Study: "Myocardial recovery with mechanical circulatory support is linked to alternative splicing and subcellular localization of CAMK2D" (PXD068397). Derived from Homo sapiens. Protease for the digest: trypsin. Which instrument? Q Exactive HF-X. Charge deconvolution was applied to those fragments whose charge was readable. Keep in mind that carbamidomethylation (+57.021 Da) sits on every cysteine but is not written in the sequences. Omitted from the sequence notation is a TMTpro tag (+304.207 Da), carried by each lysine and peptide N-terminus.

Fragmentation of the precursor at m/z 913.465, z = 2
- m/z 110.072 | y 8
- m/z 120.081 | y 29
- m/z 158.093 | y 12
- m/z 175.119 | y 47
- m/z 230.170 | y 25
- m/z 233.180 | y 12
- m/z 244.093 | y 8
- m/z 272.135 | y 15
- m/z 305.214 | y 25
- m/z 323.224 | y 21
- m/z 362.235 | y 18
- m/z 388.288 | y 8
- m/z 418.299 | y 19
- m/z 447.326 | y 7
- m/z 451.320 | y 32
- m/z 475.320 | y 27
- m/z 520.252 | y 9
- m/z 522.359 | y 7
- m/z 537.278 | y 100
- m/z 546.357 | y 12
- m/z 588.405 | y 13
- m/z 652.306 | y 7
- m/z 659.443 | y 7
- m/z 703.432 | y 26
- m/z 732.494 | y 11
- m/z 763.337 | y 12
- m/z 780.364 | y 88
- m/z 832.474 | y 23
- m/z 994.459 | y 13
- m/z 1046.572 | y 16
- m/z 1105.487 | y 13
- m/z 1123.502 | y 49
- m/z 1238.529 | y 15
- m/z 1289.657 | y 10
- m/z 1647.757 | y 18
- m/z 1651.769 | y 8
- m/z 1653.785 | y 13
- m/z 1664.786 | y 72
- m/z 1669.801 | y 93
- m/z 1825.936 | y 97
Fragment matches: 120.081 is F immonium | 158.093 is y1-NH3 | 175.119 is y1 | 244.093 is internal-N[Deamidated]Q | 272.135 is y2-NH3 | 305.214 is intact tag | 362.235 is b1 | 447.326 is a2 | 475.320 is b2 | 520.252 is y4-NH3 | 537.278 is y4 | 588.405 is b3 | 652.306 is y5 | 703.432 is b4 | 763.337 is y6-NH3 | 780.364 is y6 | 832.474 is b5 | 994.459 is y8 | 1046.572 is b7 | 1105.487 is y9-H2O | 1123.502 is y9 | 1238.529 is y10 | 1289.657 is b9 | 1825.936 is parent
Best match: GLIDEVN[Deamidated]QDFTNR
Estimated confidence: firm, 99%
Close rivals: none found
Mods: deamidation on N7
Formula: C72[13C]7H125N19[15N]2O28
Matched intensity: 65%
Protein match: Fibrinogen alpha chain (FGA, P02671)
Position in protein: 72-84
Precursor neutral mass: 1824.915 Da
Residues the ladder does not order: V6-N7, F10-N12